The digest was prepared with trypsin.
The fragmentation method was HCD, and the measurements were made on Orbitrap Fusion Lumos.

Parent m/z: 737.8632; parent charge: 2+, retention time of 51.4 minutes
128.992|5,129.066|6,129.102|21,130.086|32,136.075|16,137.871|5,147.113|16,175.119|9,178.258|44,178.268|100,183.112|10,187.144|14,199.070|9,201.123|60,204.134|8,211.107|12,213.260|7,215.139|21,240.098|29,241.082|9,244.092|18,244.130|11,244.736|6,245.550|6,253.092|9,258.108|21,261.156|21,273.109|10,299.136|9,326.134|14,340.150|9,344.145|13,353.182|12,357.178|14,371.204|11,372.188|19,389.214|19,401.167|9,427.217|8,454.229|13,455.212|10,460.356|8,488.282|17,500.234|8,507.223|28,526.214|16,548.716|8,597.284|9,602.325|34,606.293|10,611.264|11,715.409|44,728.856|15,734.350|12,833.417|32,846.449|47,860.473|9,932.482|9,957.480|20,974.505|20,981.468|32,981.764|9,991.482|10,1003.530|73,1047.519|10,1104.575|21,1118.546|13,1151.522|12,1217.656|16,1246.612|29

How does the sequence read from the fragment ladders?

Precursor m/z = 737.8632, charge = 2+, neutral mass = 1473.712 Da.

y series, C-terminal end first, starting from the mass of water plus a proton (19.018):
y1 147.113: +128.095 = K
y2 204.134: +57.021 = G
y ion 507.223: +303.089 = a gap, left open
y ion 606.293: +99.070 = V
y ion 734.350: +128.057 = Q
y ion 833.417: +99.067 = V
y ion 932.482: +99.065 = V
y ion 1047.519: +115.037 = D
y ion 1118.546: +71.027 = A
Gap between the last y ion and the whole peptide (MH+): 356.17 = a gap, left open

Take a proton (1.007) as the start and read the b series from the N-terminus:
b2 244.092: +243.085 = a gap (could be D + Q, or E + N, or G + W, in either order)
b3 357.178: +113.086 = L/I

Putting the steps together: {243.085}LADVVQV{303.089}GK. This is not a full sequence. Any L could be I.

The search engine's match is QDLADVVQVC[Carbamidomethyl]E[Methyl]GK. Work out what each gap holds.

The gap of 243.085 is QD, calculated 243.086.
The gap of 303.089 is C[Carbamidomethyl]E[Methyl], calculated 303.089.
Calculated mass 1473.713 Da; observed 1473.712 Da.

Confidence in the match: 90%
Peak labels: 129.10 [y1-H2O]; 130.09 [y1-NH3]; 147.11 [y1]; 204.13 [y2]; 244.09 [b2]; 340.15 [b3-NH3]; 357.18 [b3]; 507.22 [y4]; 526.21 [b5-NH3]; 606.29 [y5]; 728.86 [parent-H2O++]; 734.35 [y6]; 833.42 [y7]; 932.48 [y8]; 1047.52 [y9]; 1118.55 [y10]